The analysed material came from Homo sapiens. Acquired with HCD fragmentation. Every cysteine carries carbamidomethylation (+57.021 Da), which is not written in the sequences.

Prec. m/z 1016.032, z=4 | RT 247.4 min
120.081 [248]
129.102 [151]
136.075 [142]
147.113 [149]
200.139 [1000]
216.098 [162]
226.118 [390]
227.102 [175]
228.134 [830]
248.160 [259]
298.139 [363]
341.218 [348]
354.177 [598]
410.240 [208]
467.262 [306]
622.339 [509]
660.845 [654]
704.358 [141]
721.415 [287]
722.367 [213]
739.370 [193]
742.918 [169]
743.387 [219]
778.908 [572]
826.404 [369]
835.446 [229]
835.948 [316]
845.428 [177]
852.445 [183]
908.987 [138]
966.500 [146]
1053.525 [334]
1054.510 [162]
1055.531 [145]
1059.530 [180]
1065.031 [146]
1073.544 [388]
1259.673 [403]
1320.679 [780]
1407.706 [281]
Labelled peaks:
147.113: y_1
248.160: y_2
622.339: y_6
721.415: y_7
852.445: y_8
966.500: y_9
1053.525: y_10
1320.679: y_13
660.845: y_13 2+
1407.706: y_14
704.358: y_14 2+
1073.544: y_21 2+
228.134: b_2
341.218: b_3
1259.673: b_12
743.387: b_14 2+
778.908: b_15 2+
835.446: b_16 2+
908.987: b_17 2+
129.102: y_1-H2O
1065.031: y_21-NH3 2+
410.240: b_4-H2O
200.139: a_2
216.098: SQ internal
226.118: PQ internal
227.102: PE internal
298.139: APE internal
354.177: PQQ internal
467.262: PQQL internal
120.081: imm. F
835.948: b_16 2+ M+1
Likeliest peptide: NIISLGDPLHQAPEALFVPQQLGSQSPGLSNMVSSSITK (90%)
Modified residues: none; Calculated monoisotopic mass: 4060.0939 Da; Matched intensity: 86%; Bond coverage: 17 of 38; From protein: Actin-related protein T2 (ACTRT2, Q8TDY3); Residues: 248-286; Organism: Homo sapiens; Observed mass: 4060.099 Da; Order not shown by the fragments: N1-I2, S4-A12, P13-E14, P19-Q25, P27-L29, S34-I37